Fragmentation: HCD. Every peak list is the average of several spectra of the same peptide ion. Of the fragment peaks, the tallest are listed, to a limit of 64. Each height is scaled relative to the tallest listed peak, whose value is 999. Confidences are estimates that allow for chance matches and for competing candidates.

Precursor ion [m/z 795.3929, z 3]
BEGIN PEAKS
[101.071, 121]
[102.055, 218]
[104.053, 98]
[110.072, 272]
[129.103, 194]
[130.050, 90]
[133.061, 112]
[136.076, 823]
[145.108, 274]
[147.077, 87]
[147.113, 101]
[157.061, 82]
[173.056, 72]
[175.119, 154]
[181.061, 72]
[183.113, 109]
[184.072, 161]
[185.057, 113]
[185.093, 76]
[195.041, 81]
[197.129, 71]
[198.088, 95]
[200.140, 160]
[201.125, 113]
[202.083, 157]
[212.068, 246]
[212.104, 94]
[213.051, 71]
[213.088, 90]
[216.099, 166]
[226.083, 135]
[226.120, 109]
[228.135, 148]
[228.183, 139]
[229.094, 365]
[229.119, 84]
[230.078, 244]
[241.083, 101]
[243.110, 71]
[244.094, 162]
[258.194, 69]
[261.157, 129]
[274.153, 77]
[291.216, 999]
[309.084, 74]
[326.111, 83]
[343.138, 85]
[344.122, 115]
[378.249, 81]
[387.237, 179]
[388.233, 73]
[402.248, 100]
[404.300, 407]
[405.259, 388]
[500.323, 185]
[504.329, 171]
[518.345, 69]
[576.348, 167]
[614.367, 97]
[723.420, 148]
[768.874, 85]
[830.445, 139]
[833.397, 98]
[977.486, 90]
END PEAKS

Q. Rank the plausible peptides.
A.
1. [+144.1021]-ELINTDM[+15.9949]VNNDNQFGDLK[+144.1021] - 99%

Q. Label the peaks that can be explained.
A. 101.071 -> imm Q, 102.055 -> imm E, 104.053 -> imm M, 145.108 -> whole tag, 274.153 -> b1, 291.216 -> y1, 344.122 -> int NND, 387.237 -> b2, 404.300 -> y2, 500.323 -> b3, 576.348 -> y4, 614.367 -> b4, 723.420 -> y5, 768.874 -> y12-H2O++, 830.445 -> b6, 977.486 -> b7

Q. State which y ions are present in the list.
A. y1, y2, y4 and y5.

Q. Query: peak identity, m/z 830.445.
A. The peak at m/z 830.445 comes from b6, that is, the first 6 residues (ELINTD), charge 1+.

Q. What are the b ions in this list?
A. b1, b2, b3, b4, b6 and b7.